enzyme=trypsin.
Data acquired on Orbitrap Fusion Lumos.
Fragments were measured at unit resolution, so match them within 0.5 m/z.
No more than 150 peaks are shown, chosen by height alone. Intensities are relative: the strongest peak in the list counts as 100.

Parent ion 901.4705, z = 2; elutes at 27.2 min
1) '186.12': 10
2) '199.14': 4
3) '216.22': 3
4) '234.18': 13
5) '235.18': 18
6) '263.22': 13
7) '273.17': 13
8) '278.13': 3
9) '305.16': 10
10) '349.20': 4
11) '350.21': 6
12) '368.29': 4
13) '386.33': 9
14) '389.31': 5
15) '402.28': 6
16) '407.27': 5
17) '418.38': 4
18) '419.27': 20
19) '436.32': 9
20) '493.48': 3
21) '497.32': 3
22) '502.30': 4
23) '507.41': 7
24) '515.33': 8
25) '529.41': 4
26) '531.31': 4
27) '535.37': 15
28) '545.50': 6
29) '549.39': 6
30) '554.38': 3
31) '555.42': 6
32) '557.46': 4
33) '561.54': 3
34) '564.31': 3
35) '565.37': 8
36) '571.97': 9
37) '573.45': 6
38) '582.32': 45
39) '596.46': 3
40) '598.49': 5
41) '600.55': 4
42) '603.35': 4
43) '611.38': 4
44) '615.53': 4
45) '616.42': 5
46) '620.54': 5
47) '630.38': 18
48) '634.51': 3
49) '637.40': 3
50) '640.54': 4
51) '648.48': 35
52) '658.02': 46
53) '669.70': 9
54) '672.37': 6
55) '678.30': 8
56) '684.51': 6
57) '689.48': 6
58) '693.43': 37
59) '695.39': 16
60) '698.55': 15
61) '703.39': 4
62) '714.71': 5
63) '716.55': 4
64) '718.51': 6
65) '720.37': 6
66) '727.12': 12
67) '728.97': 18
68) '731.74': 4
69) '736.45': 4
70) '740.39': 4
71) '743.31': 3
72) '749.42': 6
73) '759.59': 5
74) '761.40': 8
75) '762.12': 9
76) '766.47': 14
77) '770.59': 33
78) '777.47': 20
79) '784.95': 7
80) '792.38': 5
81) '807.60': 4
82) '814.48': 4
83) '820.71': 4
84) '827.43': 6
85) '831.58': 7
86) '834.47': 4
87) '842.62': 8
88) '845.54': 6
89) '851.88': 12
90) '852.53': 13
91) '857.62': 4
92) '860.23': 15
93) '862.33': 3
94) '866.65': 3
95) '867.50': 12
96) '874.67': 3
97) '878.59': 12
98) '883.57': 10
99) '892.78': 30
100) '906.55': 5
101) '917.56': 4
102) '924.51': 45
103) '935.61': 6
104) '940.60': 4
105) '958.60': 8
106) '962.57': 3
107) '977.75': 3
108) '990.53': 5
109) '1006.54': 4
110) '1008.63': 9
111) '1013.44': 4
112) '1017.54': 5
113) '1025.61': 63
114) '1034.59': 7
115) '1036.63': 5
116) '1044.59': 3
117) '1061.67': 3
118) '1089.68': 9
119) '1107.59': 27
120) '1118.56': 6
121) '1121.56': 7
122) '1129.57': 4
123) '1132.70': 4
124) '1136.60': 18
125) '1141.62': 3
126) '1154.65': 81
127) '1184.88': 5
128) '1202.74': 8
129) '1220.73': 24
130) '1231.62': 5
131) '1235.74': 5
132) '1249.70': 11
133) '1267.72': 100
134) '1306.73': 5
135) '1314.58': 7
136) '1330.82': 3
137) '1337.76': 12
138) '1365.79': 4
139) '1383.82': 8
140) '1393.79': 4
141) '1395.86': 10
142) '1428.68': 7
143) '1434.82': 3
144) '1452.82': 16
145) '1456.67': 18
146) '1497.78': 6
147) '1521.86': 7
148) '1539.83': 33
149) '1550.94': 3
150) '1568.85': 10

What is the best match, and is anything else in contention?
VYSGKLETGTAIYNASK
Confidence: very high
Next best: nothing close

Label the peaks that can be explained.
216.22,y2-H2O
234.18,y2
235.18,a2
263.22,b2
305.16,y3
350.21,b3
389.31,b4-H2O
402.28,y4-NH3
407.27,b4
419.27,y4
507.41,a5
535.37,b5
564.31,y5-H2O
582.32,y5
630.38,b6-H2O
648.48,b6
695.39,y6
698.55,y13^2
727.12,y14^2
761.40,y15-H2O^2
766.47,y7
770.59,y15^2
777.47,b7
867.50,y8
878.59,b8
892.78,p-H2O^2
906.55,y9-H2O
917.56,b9-H2O
924.51,y9
935.61,b9
1008.63,a10 or y10-NH3
1025.61,y10
1036.63,b10
1089.68,b11-H2O
1107.59,b11
1136.60,y11-H2O
1154.65,y11
1202.74,b12-H2O
1220.73,b12
1249.70,y12-H2O
1267.72,y12
1365.79,b13-H2O
1383.82,b13
1395.86,y13
1434.82,y14-H2O
1452.82,y14
1497.78,b14
1521.86,y15-H2O
1539.83,y15
1568.85,b15